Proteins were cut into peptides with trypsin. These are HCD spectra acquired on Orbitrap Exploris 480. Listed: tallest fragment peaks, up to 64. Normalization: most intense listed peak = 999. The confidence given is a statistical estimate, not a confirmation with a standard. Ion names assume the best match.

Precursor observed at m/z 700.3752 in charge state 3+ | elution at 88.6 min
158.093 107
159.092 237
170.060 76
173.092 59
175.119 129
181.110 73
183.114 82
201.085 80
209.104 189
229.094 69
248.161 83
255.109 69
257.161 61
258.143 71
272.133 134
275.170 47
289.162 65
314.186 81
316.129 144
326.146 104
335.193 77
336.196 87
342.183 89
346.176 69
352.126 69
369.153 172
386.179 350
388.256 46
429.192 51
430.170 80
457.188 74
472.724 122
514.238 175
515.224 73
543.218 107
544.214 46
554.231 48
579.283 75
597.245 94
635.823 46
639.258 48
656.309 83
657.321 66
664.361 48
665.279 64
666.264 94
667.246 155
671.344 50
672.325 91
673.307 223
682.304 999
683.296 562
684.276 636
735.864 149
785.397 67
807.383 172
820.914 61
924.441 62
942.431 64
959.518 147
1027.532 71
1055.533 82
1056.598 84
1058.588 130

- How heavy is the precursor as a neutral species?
  The value is 2098.104 Da, the product of (m/z − 1.00728) and 3.

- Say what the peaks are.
  275.170 y2 +QK; 388.256 y3 +L; 1056.598 y10; 209.104 b2 +HA; 597.245 b5 +QME; 807.383 b7 +PL; 472.724 b8++ +H; 579.283 b10++ +VN; 635.823 b11++ +L; 671.344 b12++ +A; 735.864 b13++ +E; 785.397 b14++ +V; 820.914 b15++ +A; 257.161 y2-H2O; 258.143 y2-NH3; 181.110 a2

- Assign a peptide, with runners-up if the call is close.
  HAQMEPLHVNLAEVAALQK (high)